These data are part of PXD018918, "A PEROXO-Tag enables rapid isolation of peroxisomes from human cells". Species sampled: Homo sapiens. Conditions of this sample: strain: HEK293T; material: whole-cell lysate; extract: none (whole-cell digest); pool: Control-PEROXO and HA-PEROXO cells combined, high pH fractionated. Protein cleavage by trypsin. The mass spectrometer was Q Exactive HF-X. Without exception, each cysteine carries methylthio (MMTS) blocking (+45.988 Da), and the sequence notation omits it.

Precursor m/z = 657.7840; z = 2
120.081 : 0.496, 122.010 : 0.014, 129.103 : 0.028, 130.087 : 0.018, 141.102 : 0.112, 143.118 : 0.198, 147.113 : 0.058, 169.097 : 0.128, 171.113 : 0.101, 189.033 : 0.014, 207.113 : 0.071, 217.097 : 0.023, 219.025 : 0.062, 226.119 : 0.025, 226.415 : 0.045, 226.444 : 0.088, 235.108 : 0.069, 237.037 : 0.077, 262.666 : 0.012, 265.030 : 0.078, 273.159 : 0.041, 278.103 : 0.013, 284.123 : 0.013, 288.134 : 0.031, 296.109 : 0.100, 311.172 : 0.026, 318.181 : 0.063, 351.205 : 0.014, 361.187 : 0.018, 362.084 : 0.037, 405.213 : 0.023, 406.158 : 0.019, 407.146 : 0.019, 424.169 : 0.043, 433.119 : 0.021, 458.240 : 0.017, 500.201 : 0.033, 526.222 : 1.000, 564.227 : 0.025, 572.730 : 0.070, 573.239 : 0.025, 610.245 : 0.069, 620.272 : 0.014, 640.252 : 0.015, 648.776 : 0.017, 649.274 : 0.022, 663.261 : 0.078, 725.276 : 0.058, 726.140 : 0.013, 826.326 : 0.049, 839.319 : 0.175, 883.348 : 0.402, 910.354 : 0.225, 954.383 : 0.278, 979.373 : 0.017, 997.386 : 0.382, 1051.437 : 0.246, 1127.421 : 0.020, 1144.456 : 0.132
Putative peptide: GLFSANDWQCK (99%)
Molecular formula: C57H83N15O17S2; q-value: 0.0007; Taxon: Homo sapiens
Matched peaks: 147.113: y1 +K; 296.109: y2 +C; 424.169: y3 +Q; 610.245: y4 +W; 725.276: y5 +D; 839.319: y6 +N; 910.354: y7 +A; 997.386: y8 +S; 1144.456: y9 +F; 572.730: y9^2; 171.113: b2 +GL; 318.181: b3 +F; 405.213: b4 +S; 129.103: y1-H2O; 130.087: y1-NH3; 406.158: y3-H2O; 407.146: y3-NH3; 979.373: y8-H2O; 1127.421: y9-NH3; 620.272: y10-H2O^2; 458.240: b5-H2O; 143.118: a2; 648.776: precursor-H2O^2; 649.274: precursor-NH3^2; 207.113: internal FS-CO; 217.097: internal FS-H2O; 235.108: internal FS; 120.081: immonium F